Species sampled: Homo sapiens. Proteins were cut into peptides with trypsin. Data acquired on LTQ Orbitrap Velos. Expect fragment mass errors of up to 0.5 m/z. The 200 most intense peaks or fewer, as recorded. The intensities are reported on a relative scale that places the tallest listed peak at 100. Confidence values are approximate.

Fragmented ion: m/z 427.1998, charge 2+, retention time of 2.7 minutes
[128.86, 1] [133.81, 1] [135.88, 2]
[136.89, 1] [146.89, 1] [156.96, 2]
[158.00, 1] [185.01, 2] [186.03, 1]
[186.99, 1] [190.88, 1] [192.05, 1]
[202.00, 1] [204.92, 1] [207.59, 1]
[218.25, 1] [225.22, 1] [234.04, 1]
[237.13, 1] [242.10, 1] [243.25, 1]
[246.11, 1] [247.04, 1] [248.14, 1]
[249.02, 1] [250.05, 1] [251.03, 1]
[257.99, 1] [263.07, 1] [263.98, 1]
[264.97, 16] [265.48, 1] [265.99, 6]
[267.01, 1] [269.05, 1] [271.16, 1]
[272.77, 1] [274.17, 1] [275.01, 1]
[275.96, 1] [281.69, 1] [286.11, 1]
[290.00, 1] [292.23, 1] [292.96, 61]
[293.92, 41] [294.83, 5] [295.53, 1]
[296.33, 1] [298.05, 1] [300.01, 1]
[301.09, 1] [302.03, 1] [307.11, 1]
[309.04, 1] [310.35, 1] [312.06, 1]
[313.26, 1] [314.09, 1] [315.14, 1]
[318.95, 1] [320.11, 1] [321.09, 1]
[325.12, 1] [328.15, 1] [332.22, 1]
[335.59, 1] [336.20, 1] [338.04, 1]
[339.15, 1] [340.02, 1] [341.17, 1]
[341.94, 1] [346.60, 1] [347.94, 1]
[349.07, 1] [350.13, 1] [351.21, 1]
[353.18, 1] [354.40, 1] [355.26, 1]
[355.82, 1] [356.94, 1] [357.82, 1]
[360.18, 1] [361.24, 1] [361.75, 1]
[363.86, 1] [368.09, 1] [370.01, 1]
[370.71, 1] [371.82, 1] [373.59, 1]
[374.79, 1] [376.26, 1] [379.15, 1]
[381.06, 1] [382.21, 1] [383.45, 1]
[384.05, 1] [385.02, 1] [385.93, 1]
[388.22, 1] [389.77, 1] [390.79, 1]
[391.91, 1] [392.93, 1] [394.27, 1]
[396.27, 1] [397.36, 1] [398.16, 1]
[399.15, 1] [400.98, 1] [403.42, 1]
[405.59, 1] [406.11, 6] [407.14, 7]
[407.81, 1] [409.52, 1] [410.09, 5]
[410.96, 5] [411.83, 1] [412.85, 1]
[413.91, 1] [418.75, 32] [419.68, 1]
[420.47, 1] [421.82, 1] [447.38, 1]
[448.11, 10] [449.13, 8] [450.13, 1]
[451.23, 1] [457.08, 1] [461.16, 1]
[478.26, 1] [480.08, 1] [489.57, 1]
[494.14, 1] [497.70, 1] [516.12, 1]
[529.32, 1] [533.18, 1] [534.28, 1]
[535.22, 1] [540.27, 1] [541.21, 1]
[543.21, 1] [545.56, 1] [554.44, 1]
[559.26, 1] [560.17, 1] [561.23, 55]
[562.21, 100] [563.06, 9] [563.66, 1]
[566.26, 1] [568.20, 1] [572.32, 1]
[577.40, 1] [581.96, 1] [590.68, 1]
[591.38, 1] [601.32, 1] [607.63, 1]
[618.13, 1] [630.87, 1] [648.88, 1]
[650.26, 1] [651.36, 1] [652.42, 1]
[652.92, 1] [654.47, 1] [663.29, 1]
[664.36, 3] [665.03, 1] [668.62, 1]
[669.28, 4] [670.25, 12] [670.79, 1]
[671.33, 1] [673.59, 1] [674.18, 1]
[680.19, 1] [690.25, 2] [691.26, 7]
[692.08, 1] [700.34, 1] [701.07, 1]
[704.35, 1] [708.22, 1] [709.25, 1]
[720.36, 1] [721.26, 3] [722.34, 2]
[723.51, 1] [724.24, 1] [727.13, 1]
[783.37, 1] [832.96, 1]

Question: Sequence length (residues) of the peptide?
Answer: 7 residues.

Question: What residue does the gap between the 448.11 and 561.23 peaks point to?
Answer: The residue mass of leucine or isoleucine (L/I) is 113.08, which matches the gap of 113.12.

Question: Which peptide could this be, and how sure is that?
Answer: YEIKEGD
Match confidence: fairly high
Also possible: none in contention

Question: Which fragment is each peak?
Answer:
a2	264.97
b2	292.96
b3	406.11
y4	448.11
y5	561.23